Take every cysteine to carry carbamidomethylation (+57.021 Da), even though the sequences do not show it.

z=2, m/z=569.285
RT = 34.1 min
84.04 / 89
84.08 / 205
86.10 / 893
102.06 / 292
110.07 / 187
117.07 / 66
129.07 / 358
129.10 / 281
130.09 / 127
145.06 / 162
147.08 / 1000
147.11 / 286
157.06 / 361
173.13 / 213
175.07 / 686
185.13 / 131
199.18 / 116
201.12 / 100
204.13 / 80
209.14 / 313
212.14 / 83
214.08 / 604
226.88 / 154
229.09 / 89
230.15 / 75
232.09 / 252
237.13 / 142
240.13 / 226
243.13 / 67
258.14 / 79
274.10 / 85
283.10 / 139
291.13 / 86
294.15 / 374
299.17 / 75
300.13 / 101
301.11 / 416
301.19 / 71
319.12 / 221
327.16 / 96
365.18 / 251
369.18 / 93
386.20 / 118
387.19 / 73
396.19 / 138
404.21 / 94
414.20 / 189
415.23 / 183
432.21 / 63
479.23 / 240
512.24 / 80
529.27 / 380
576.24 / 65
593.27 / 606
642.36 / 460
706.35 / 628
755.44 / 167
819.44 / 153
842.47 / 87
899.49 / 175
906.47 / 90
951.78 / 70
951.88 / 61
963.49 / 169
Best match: SSGSLLNNAM[Oxidation]K
Match confidence: probable
Modified residues: oxidation on M10
Calculated mass: 1136.5496 Da
Bond coverage: 9 of 10
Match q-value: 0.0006
Neutral mass: 1136.555 Da
What each peak is: Imm-K-NH3 84.08 | Imm-L/I 86.10 | internal SG-CO 117.07 | y1-H2O 129.10 | y1-NH3 130.09 | internal SG 145.06 | a2 147.08 | y1 147.11 | b2-H2O 157.06 | internal SL-CO 173.13 | b2 175.07 | internal SL 201.12 | b3-H2O 214.08 | internal NN 229.09 | y2-CH4SO 230.15 | b3 232.09 | internal GSL-H2O 240.13 | internal GSL 258.14 | a4 291.13 | y2 294.15 | internal NNA 300.13 | b4-H2O 301.11 | y3-CH4SO 301.19 | b4 319.12 | y3 365.18 | a5 404.21 | b5-H2O 414.20 | y4-CH4SO 415.23 | b5 432.21 | y4 479.23 | y5-CH4SO 529.27 | y5-NH3 576.24 | y5 593.27 | y6-CH4SO 642.36 | y6 706.35 | y7-CH4SO 755.44 | y7 819.44 | y8-CH4SO 842.47 | y9-CH4SO 899.49 | y8 906.47 | y9 963.49

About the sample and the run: Sample source (organism): Rattus norvegicus. The sample: strain: Wistar; material: cerebrospinal fluid extracellular vesicles; extract: size-exclusion EV isolation, RIPA lysis, tryptic digest. Proteolysis: trypsin. Spectra from Q Exactive HF-X.